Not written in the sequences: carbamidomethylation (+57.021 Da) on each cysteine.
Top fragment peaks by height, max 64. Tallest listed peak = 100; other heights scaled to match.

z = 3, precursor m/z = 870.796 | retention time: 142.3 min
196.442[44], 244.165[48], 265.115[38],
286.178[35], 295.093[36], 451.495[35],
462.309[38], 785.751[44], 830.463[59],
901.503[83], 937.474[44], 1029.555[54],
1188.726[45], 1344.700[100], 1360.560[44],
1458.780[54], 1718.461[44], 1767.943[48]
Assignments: 1344.700 (y12), 901.503 (y8), 830.463 (y7), 1029.555 (y9), 937.474 (b10-NH3)
Best match: AAVAQSAQNLAQISDLQAQLEEALK, 60%
Neutral mass: 2609.366 Da

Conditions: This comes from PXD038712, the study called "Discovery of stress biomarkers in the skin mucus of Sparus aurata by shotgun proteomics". Material from Sparus aurata was analysed. The sample: material: skin mucus; treatment: hypoxia. For digestion, trypsin was used. Spectra from Q Exactive.